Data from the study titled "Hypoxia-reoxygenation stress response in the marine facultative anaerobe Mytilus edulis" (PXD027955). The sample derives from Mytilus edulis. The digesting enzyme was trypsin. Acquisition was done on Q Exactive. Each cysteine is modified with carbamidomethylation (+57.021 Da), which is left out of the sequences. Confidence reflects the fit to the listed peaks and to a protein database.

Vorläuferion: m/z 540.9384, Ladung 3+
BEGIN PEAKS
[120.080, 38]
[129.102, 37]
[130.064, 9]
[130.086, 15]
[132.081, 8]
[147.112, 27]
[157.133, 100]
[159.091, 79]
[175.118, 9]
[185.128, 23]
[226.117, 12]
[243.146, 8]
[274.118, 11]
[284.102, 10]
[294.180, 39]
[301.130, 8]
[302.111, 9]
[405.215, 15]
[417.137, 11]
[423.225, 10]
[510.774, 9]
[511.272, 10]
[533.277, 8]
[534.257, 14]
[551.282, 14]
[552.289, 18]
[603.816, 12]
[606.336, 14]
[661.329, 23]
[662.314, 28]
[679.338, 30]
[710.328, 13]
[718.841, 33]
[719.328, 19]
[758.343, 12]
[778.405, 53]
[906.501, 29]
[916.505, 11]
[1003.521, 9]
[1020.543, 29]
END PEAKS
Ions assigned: a2 157.133, immonium W 159.091, y6 778.405, y2 294.180, immonium F 120.080, y1-H2O 129.102, y11^2 718.841, y5 679.338, y8 1020.543, y7 906.501, y5-NH3 662.314, y1 147.112, b2 185.128, y10^2 661.329, y3-H2O 405.215, y1-NH3 130.086, y4 551.282, y4-NH3 534.257, y11-NH3^2 710.328, y9^2 603.816, int DDW 417.137, int DW-CO 274.118, y3 423.225, y8^2 iso1 511.272, y8-NH3 1003.521, y8^2 510.774, int DW 302.111, int NK 243.146, int WN 301.130
Interpretation: ALDDWNKVQQEFK
Confidence: 99%
PTMs: none | Theoretical neutral mass: 1619.7944 Da | Precursor error: -0.6 ppm | Explained intensity: 85% | Protein match: Tetraspanin (MEDL_50794, A0A8S3TXL2) | Position in protein: 127-139 | Protein's organism: Mytilus edulis | Observed mass: 1619.793 Da